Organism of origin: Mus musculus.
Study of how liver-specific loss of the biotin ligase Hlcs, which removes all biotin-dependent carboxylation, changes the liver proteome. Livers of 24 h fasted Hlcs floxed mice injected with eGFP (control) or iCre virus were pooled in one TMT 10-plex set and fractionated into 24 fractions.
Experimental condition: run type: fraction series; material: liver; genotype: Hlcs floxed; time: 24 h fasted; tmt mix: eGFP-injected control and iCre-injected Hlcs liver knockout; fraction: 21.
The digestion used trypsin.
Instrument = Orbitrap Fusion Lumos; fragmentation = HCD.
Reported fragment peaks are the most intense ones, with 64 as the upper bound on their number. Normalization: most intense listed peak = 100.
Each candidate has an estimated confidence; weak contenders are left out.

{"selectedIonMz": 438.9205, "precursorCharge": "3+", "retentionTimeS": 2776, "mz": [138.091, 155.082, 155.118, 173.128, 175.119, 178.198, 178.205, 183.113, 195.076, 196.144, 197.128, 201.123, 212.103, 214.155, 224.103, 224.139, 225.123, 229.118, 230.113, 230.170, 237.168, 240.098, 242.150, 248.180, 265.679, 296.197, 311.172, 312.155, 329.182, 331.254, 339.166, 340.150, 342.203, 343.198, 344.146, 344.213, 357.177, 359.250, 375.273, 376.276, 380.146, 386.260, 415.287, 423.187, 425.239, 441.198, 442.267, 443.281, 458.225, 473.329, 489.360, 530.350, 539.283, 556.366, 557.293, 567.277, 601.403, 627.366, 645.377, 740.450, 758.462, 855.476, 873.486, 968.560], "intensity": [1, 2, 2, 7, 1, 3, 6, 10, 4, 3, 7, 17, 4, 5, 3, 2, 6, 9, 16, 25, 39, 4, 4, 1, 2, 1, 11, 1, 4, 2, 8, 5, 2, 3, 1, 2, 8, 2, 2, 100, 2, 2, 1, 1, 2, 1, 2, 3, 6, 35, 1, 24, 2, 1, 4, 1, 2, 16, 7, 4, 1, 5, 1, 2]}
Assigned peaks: 376.276 = y1 +K[TMT6plex] | 473.329 = y2 +P | 237.168 = y2²⁺ | 530.350 = y3 +G | 265.679 = y3²⁺ | 645.377 = y4 +D | 758.462 = y5 +L | 873.486 = y6 +D | 201.123 = b2 +VT | 329.182 = b3 +Q | 442.267 = b4 +L | 557.293 = b5 +D | 359.250 = y1-NH3 | 627.366 = y4-H2O | 740.450 = y5-H2O | 855.476 = y6-H2O | 968.560 = y7-H2O | 183.113 = b2-H2O | 311.172 = b3-H2O | 312.155 = b3-NH3 | 425.239 = b4-NH3 | 539.283 = b5-H2O | 173.128 = a2 | 155.082 = int(GP) | 212.103 = int(TQ-H2O) | 214.155 = int(QL-CO) | 229.118 = int(LD) | 230.113 = int(TQ) | 242.150 = int(QL) | 342.203 = int(LDL) | 343.198 = int(TQL) | 344.146 = int(DLD) | 357.177 = int(QLD) | 458.225 = int(TQLD) | 230.170 = whole tag
Proposed peptide: VTQLDLDGPK[TMT6plex]
Conf.: 99%
Other contenders: -
Mods: a TMT 6/10/11-plex tag on K10; Backbone bonds with an ion: 8 of 9; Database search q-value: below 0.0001; Source protein: 28 kDa heat- and acid-stable phosphoprotein (Pdap1, Q3UHX2); Precursor neutral mass: 1313.740 Da